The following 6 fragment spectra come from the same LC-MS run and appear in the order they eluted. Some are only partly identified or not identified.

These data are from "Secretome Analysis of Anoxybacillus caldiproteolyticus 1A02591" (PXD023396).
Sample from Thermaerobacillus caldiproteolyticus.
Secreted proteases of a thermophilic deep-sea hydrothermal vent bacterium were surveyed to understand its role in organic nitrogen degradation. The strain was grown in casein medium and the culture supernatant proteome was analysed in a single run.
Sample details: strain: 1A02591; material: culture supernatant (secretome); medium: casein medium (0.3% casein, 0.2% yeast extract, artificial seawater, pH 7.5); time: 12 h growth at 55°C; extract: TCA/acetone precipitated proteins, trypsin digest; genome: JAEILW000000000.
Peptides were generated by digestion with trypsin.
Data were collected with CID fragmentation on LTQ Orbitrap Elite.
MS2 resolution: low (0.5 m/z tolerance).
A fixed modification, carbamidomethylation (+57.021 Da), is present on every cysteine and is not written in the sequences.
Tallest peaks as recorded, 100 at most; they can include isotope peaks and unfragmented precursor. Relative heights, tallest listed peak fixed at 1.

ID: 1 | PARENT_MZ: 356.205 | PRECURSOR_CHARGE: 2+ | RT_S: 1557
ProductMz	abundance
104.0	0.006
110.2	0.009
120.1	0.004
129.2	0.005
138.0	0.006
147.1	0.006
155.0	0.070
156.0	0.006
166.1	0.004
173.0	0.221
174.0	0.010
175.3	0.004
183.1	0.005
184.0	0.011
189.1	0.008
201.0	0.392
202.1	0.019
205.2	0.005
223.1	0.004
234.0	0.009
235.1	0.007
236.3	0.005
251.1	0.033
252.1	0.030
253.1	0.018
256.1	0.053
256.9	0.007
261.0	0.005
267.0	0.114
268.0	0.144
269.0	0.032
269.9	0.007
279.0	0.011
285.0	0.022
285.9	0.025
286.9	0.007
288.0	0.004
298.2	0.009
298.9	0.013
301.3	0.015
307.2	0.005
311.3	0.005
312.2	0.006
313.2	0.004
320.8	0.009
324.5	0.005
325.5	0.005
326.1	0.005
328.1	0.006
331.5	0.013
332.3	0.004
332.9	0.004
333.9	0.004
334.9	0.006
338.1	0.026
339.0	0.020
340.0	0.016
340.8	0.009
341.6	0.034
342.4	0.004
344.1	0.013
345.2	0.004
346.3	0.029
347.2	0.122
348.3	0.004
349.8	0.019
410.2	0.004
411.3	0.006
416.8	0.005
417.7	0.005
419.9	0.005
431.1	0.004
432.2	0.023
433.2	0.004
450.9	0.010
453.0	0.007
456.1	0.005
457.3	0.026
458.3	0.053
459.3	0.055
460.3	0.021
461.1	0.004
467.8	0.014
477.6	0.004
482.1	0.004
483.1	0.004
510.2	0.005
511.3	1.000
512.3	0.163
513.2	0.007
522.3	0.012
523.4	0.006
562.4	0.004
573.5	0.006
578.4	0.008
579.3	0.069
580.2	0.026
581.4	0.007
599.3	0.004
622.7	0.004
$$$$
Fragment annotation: nothing assigned
Best hit: no reliable match
Measured neutral mass: 710.395 Da

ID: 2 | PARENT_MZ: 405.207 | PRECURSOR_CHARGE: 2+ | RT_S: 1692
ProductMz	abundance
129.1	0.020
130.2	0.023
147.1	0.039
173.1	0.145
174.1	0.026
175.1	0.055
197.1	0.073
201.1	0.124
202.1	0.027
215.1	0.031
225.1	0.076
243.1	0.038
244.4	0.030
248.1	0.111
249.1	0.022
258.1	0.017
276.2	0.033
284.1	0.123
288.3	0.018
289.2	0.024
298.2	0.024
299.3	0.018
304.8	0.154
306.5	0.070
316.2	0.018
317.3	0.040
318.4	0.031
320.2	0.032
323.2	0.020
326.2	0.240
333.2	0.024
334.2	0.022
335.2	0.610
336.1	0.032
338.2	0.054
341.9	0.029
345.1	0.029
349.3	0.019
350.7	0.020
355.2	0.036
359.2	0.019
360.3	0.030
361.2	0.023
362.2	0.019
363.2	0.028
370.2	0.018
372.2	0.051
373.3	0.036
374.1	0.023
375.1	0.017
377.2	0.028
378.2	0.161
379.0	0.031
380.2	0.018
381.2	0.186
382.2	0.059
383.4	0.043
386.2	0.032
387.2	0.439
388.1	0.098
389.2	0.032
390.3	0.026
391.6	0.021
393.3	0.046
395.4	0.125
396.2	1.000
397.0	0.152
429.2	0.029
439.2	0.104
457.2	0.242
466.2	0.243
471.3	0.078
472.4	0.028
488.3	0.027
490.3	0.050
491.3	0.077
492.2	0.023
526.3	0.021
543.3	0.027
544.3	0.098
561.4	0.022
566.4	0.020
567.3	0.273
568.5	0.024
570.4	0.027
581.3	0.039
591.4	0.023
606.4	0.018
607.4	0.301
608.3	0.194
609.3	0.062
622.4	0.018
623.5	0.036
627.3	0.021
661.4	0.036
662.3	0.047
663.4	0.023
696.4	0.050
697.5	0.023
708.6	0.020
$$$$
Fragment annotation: y1 +K = 147.1, y2 +T = 248.1, y3 +S = 335.2, y4 +M = 466.2, y5 +T = 567.3, y5^2+ = 284.1, b2 +EI = 243.1, b3-H2O = 326.2, b4-H2O = 457.2, b5-H2O = 544.3, a2 = 215.1, p-H2O^2+ = 396.2
Best hit: EITMSTK - 75%
Measured neutral mass: 808.399 Da

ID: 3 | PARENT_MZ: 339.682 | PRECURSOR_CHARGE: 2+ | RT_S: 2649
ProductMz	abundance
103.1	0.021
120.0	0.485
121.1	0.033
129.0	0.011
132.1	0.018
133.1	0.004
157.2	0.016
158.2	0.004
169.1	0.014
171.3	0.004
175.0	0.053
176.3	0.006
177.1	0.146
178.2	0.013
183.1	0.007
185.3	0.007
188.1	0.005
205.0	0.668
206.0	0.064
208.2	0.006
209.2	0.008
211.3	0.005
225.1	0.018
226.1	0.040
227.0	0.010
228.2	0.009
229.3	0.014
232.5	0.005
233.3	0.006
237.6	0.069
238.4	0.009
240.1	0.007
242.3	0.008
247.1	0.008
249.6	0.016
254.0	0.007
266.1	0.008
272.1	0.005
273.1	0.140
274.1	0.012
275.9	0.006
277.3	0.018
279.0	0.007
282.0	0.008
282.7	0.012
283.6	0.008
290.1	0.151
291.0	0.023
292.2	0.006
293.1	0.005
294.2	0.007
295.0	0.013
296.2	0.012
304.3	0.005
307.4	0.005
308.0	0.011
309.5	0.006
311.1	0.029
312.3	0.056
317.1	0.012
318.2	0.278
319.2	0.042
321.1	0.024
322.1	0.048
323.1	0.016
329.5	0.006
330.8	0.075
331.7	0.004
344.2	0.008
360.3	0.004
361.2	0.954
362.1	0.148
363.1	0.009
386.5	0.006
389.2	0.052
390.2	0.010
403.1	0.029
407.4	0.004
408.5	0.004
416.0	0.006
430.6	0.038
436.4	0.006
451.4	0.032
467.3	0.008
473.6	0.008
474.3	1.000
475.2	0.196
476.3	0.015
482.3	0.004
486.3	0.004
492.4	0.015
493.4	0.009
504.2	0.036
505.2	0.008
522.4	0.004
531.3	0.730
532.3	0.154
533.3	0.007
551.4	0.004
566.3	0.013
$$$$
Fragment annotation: nothing assigned
Best hit: unassigned
Measured neutral mass: 677.349 Da

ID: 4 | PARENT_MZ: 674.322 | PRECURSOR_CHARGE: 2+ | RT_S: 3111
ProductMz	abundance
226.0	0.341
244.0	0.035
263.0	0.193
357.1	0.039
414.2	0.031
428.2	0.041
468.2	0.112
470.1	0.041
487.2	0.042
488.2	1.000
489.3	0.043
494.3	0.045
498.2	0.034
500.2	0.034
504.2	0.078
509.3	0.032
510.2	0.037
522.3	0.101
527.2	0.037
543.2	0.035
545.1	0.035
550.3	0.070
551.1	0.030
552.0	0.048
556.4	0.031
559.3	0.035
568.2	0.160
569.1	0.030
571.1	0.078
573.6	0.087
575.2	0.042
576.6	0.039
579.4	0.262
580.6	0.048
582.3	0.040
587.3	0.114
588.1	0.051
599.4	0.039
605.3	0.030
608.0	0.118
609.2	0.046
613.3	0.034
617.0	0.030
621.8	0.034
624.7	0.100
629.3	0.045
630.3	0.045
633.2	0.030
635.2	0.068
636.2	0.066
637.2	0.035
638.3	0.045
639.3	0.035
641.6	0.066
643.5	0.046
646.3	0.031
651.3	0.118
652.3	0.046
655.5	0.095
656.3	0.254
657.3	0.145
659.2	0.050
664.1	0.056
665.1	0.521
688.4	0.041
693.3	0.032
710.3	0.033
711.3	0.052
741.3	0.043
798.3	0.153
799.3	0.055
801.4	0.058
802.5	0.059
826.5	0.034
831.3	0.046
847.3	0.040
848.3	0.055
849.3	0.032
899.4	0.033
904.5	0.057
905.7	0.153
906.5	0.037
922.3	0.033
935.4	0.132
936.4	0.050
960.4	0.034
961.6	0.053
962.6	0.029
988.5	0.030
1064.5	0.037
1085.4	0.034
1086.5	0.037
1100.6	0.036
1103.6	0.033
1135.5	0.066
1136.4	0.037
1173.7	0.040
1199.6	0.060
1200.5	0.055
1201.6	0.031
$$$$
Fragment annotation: y4 = 522.3, y5 +E = 651.3, y6 +F = 798.3, y7 +H = 935.4, y7^2+ = 468.2, y8 +E = 1064.5, y9 +A = 1135.5, y9^2+ = 568.2, y10^2+ +L = 624.7, b5 = 550.3, b7 +FE = 826.5, b10^2+ +TMD = 587.3, y4-H2O = 504.2, p-H2O^2+ = 665.1, b5 iso1 = 551.1, y5 iso1 = 652.3, y6 iso1 = 799.3, y7 iso1 = 936.4, y9 iso1 = 1136.4
Best hit: VLAEHFETMDR - 98%
Monoisotopic mass: 1346.6289 Da
Protein match: DNA ligase (ligA, A0A7W0C0I8)
Measured neutral mass: 1346.629 Da

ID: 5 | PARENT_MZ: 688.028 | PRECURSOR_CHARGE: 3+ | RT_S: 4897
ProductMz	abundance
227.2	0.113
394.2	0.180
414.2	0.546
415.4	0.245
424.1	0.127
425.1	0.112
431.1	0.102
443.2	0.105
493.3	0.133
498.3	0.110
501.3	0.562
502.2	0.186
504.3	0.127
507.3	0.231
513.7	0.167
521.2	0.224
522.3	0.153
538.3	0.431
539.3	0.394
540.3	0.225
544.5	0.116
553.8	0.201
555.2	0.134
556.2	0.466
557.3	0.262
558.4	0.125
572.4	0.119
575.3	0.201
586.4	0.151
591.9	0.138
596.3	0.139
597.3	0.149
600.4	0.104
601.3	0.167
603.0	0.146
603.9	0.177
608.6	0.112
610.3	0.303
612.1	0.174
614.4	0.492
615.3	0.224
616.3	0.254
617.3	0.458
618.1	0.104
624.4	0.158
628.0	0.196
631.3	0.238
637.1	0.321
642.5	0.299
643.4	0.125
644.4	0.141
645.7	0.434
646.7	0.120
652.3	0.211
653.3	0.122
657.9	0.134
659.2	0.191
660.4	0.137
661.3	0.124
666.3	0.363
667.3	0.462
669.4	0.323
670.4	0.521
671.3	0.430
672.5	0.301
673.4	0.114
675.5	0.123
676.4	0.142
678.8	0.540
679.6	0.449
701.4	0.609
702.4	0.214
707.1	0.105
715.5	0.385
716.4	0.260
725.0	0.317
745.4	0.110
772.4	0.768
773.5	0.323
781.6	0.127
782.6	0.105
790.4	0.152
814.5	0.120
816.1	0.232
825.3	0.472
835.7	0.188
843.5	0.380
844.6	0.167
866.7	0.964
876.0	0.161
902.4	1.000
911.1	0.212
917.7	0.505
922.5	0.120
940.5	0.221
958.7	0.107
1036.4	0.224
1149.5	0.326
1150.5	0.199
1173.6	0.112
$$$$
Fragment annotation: y4 = 414.2, y5 +S = 501.3, y6 +I = 614.4, y7 +S = 701.4, y8 +A = 772.4, y9 +A = 843.5, b10^2+ = 553.8, b11^2+ +I = 610.3, b14^2+ +AAS = 725.0, b15^2+ +I = 781.6, b16^2+ +S = 825.3, b18^2+ +PG = 902.4, y6-NH3 = 597.3, y12^2+ or b11-H2O^2+ = 601.3, y6 iso1 = 615.3, y7 iso1 = 702.4, y8 iso1 = 773.5, y9 iso1 = 844.6
Best hit: EFPKGTTTEDIAASISPGLK - 99%
Monoisotopic mass: 2061.0630 Da
Protein match: Threonine--tRNA ligase (thrS, A0A7V9Z478)
Measured neutral mass: 2061.062 Da

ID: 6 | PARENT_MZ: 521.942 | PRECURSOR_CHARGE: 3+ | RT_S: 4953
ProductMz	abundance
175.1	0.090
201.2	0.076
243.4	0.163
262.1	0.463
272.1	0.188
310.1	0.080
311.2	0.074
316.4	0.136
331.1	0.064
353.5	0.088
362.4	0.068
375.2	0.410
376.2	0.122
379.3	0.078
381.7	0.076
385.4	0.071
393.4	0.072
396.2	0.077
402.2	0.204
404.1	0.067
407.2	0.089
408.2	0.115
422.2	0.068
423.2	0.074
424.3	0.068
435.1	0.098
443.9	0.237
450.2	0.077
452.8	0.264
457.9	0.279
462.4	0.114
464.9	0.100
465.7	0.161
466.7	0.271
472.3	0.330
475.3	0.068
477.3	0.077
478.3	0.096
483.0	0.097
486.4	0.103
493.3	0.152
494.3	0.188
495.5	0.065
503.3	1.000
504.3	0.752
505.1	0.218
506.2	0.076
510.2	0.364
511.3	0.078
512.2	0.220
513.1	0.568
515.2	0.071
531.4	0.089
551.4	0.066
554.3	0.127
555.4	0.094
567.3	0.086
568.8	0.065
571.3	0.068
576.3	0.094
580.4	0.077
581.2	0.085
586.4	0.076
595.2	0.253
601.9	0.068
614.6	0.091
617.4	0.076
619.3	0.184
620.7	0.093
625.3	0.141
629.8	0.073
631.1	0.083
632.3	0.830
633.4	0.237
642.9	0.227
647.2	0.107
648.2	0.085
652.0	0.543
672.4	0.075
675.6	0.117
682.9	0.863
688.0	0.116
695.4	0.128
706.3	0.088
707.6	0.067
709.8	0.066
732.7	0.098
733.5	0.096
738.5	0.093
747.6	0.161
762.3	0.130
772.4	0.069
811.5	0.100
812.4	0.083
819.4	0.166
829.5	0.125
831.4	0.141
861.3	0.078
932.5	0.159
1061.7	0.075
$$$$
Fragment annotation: nothing assigned
Best hit: not identified
Measured neutral mass: 1562.804 Da